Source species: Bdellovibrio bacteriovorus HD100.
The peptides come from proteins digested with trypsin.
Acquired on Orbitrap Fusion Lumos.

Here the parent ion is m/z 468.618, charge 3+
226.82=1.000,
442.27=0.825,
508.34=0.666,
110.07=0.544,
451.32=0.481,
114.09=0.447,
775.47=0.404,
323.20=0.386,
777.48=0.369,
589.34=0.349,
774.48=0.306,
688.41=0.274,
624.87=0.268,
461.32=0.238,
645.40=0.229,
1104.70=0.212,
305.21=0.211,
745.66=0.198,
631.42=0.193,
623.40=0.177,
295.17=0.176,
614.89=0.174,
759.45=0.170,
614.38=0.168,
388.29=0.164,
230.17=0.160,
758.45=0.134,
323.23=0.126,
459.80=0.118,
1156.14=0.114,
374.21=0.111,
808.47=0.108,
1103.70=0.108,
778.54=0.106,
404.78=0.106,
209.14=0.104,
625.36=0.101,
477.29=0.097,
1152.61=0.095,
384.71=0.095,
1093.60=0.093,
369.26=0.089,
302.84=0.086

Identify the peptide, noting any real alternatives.
(tmtpro)-HFVAHGK(tmtpro) [99%]

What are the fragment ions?
110.07 = imm H, 295.17 = b2^2, 305.21 = cleaved tag, 323.20 = y3^2, 442.27 = b1, 451.32 = y1, 508.34 = y2, 589.34 = b2, 645.40 = y3, 688.41 = b3, 759.45 = b4

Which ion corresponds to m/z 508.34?
The m/z 508.34 peak is y2, meaning the last 2 residues (GK), charge 1+.

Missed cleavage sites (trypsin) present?
Zero missed sites.

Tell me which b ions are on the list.
b1, b2, b3 and b4.

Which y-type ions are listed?
y1, y2 and y3.